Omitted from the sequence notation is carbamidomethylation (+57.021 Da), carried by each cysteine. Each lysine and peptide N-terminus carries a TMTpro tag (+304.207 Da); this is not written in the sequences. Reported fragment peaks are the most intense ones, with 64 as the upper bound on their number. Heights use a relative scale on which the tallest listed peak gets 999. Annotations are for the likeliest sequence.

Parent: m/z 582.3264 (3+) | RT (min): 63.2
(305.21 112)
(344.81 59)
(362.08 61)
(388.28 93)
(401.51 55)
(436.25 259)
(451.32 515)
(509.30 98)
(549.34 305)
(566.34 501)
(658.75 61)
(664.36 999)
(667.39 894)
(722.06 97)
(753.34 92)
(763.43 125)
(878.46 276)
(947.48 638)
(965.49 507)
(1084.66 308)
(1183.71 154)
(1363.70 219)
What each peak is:
305.21 → whole tag
436.25 → b1
451.32 → y1
549.34 → b2
566.34 → y2
664.36 → b3
667.39 → y3
763.43 → b4
878.46 → b5
947.48 → b6-H2O
965.49 → b6
Candidate: MIDVDSLTDK
Assignment confidence: confident, 99%
Modifications: only the fixed ones
Elemental formula: C63[13C]14H131N13[15N]4O25S
Theoretical neutral mass: 1743.9574 Da
Precursor mass error: -0.0 ppm
Share of listed intensity explained: 80%
Bond coverage: 9 of 9
Taxon: Homo sapiens
Neutral mass: 1743.957 Da

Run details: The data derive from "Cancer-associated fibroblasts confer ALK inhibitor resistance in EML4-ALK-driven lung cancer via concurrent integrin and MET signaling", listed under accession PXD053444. The sample was sourced from Homo sapiens. Sample conditions: run type: fraction series; extract: whole proteome (no phospho-enrichment); tmt channels: vehicle (DMSO) or ALK inhibitor (AL1), monoculture or coculture with fibroblasts, 4 replicates each; fraction: 15. The proteins had been digested by trypsin. MS used: Q Exactive.